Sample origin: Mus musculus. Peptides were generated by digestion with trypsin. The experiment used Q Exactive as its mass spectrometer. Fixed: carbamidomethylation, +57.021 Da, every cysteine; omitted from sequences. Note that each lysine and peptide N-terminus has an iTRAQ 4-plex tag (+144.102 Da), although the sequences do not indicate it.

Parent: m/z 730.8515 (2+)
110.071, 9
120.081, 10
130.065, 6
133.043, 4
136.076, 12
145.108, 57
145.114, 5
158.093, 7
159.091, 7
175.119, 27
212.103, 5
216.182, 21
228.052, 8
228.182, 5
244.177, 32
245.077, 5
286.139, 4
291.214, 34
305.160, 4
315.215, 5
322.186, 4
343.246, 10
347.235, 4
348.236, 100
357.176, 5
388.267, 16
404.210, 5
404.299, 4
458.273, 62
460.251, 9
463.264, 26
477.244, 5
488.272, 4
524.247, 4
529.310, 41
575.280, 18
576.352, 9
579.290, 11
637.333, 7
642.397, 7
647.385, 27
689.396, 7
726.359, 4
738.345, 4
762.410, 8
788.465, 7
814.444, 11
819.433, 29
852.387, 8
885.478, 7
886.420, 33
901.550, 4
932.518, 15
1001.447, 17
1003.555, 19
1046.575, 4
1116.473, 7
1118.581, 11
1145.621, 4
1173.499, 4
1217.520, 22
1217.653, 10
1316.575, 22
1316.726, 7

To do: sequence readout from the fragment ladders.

The 2+ precursor at m/z 730.8515 corresponds to a neutral mass of 1459.688 Da.

y ions: C-terminus first, starting mass water plus a proton (19.018):
y1 175.119: +156.101 = R
y2 322.186: +147.067 = F
y? 886.420: +564.234 = a gap (residues unknown)
y? 1001.447: +115.027 = D
y? 1116.473: +115.026 = D
y? 1217.520: +101.047 = T
Remaining mass between the last y ion and MH+: 243.18 = V with the terminal +144.10

Reading from the N-terminal end, the b series starts at a proton (1.007):
b1 244.177: +243.170 = V with the terminal +144.10
b3 460.251: +216.074 = a gap (could be D + T, or E + S, in either order)
b4 575.280: +115.029 = D
b5 738.345: +163.065 = Y
b6 852.387: +114.042 = N

From b 852.387, y 322.186 and the neutral mass: 287.13 = a gap (could be M + R, or T + W, in either order)

Together the steps give VTDDYN[287.13 Da]FR, with each open stretch written as its mass.

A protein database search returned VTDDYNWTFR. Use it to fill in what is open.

WT accounts for the 287.13 gap (calc. 287.127).
Total: 1459.685 Da calculated, 1459.688 Da from the precursor.

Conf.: near certain
What each peak is: {"120.081": "Imm-F", "136.076": "Imm-Y", "145.108": "cleaved tag", "158.093": "y1-17", "159.091": "Imm-W", "175.119": "y1", "216.182": "a1", "244.177": "b1", "305.160": "y2-17", "322.186": "y2", "460.251": "b3", "575.280": "b4", "738.345": "b5", "852.387": "b6", "886.420": "y6", "1001.447": "y7", "1116.473": "y8", "1217.520": "y9"}